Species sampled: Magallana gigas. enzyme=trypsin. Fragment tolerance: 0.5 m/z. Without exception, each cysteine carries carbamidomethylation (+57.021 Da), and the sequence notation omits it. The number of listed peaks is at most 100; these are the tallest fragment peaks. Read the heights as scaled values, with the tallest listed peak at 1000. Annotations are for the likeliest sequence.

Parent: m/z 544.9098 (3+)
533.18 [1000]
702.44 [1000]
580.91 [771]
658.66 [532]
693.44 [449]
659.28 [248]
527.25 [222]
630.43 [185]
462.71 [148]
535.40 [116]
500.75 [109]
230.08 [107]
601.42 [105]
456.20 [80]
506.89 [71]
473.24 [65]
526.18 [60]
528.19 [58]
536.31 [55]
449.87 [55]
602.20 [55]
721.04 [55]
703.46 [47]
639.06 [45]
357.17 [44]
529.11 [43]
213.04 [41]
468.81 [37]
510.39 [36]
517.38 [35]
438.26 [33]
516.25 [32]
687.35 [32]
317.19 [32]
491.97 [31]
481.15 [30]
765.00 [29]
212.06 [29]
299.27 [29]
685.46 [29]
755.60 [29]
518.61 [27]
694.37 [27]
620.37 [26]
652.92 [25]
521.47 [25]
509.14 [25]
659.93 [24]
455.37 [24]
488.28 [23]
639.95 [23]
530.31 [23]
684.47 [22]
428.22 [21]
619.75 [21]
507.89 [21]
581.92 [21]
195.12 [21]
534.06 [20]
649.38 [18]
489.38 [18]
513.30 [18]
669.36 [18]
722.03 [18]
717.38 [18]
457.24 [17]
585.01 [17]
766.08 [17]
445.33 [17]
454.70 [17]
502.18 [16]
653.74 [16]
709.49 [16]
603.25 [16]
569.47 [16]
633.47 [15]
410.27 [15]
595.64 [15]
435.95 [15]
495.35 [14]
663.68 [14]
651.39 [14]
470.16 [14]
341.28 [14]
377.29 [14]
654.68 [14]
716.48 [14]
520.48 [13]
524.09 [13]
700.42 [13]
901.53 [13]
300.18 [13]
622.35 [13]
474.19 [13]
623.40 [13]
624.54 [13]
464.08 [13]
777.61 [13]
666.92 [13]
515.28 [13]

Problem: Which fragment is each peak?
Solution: 449.87 -> y7++, 580.91 -> y9++, 630.43 -> y10++, 658.66 -> y11++, 702.44 -> y12++, 230.08 -> b2, 317.19 -> b3, 473.24 -> b5, 693.44 -> y12-H2O++, 462.71 -> y12-H2O+++, 500.75 -> y13-H2O+++, 212.06 -> b2-H2O, 456.20 -> b5-NH3, 457.24 -> b5-NH3 isotope, 474.19 -> b5 isotope

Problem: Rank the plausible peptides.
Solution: {"DNSGVFDMFKDMAR": "99%"}

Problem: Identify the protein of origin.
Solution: Ras-related protein Rab-12 (CGI_10027206, K1QYQ0), residues 176 to 189 (other genes whose proteins hold it: 2).